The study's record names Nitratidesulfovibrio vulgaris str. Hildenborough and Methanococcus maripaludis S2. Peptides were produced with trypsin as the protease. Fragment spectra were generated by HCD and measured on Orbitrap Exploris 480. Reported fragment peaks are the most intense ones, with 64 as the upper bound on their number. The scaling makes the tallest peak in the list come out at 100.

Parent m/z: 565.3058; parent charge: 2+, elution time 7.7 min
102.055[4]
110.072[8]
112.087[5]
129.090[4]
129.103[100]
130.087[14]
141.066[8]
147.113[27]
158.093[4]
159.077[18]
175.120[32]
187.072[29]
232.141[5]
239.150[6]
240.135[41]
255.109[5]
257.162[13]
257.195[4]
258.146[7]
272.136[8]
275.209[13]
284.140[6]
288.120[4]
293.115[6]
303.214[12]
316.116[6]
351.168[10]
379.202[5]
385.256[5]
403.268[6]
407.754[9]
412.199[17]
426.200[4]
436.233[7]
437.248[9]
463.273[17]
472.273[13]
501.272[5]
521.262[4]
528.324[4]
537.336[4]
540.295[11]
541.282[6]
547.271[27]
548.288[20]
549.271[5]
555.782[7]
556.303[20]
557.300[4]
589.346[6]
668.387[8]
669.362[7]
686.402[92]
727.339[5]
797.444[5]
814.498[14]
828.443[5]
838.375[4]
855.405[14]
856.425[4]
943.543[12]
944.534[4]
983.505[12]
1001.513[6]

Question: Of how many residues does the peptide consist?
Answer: 9 residues in total.

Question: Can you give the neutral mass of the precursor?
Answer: That works out to 1128.597 Da: (m/z − 1.00728) × 2.

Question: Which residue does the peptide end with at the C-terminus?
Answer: That is lysine (K).

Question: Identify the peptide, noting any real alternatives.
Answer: GEEKPWQKK
Confidence: 99%
Other possibilities: n/a

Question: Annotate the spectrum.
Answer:
129.103: y1-H2O
686.402: y5
240.135: int EK-H2O
187.072: b2
147.113: y1
556.303: prec-H2O 2+
159.077: a2
412.199: int PWQ
463.273: y7-H2O 2+
855.405: b7
130.087: y1-NH3
814.498: y6
472.273: y7 2+
275.209: y2
257.162: int QK
943.543: y7
983.505: b8
540.295: int KPWQ
407.754: y6 2+
258.146: int EK
589.346: y4
284.140: int PW
316.116: b3
403.268: y3
541.282: int EKPW
385.256: y3-H2O
727.339: b6
102.055: imm. E
288.120: a3
838.375: b7-NH3
426.200: b4-H2O

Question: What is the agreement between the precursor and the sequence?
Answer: We calculate m/z 565.3037, so the error is +3.8 ppm.

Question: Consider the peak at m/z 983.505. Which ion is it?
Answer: For m/z 983.505, the assignment is b8: the first 8 residues (GEEKPWQK), charge 1+.

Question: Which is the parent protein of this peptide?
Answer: Glycerol-3-phosphate acyltransferase (plsY, Q726E5, Nitratidesulfovibrio vulgaris), residues 186 to 194.

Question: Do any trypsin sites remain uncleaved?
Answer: 1 left uncut: after K8.